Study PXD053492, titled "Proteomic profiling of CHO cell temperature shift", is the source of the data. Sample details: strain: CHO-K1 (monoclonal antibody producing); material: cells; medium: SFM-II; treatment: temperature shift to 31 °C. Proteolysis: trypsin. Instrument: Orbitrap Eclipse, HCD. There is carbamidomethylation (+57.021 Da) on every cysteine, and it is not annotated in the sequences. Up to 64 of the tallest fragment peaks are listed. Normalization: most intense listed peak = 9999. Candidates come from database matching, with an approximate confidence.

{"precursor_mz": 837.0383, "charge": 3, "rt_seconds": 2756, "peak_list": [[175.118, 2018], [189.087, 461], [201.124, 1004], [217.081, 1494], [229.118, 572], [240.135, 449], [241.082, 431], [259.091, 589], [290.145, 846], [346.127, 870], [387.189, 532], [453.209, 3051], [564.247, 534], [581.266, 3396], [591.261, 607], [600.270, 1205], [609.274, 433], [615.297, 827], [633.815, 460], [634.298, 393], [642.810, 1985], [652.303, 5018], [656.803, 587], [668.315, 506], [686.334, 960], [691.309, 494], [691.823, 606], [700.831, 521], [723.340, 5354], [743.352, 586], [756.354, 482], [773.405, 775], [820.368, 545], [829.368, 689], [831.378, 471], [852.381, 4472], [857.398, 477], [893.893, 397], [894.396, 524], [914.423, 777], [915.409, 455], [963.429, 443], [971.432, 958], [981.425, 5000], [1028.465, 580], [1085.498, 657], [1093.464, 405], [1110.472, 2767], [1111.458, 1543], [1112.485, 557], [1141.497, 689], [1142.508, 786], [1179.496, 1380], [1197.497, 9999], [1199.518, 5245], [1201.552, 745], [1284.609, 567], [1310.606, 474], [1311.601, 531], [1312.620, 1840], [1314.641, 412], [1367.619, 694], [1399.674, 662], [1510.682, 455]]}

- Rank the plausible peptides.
  VEKEEAGGGGGGGGGISEEEAAQYDR
Reliability: 99%

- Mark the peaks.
  y10: 1197.497
y6: 723.340
b15: 1199.518
y5: 652.303
y8: 981.425
y7: 852.381
y4: 581.266
y3: 453.209
y9: 1110.472
y1: 175.118
b16: 1312.620
int. SE: 217.081
y10-H2O: 1179.496
b15²⁺: 600.270
a2: 201.124
b6: 686.334
b11: 971.432
int. SEE: 346.127
y2: 290.145
b5: 615.297
b14: 1142.508
b10: 914.423
y12: 1367.619
b19²⁺: 829.368
b13: 1085.498
b15-H2O²⁺: 591.261
b17-NH3²⁺: 691.823
int. EE: 259.091
b16²⁺: 656.803
b7: 743.352
b12: 1028.465
b2: 229.118
a16: 1284.609
b19-H2O²⁺: 820.368
y4-NH3: 564.247
int. EKE: 387.189
y11 M+1: 1311.601
b20²⁺ M+1: 894.396
b6-H2O: 668.315
b17-H2O²⁺: 691.309
b9: 857.398
y11: 1310.606
prec-NH3³⁺: 831.378
int. SE-CO: 189.087
b18-H2O: 1510.682
y8-H2O: 963.429
int. EE-H2O: 241.082
b20²⁺: 893.893
y5-H2O: 634.298